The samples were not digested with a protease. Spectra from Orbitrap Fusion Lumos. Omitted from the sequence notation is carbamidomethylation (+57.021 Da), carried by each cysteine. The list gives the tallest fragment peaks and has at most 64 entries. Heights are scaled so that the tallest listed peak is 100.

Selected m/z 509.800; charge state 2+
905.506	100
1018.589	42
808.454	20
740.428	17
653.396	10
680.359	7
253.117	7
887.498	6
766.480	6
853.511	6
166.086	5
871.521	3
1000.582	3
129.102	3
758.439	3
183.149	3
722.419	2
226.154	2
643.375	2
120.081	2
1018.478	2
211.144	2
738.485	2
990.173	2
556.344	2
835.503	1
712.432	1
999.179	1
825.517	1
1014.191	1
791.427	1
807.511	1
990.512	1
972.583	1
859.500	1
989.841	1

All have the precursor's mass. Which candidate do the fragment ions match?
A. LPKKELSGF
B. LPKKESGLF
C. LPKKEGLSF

Candidate C.

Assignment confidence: highly likely, 95%
What each peak is: 120.08: imm. F, 166.09: y1, 183.15: a2, 211.14: b2, 226.15: int(PK), 253.12: y2, 653.40: b6, 680.36: y6, 738.49: a7, 766.48: b7, 791.43: y7-NH3, 808.45: y7, 825.52: a8, 835.50: b8-H2O, 853.51: b8, 887.50: y8-H2O, 905.51: y8, 1018.59: precursor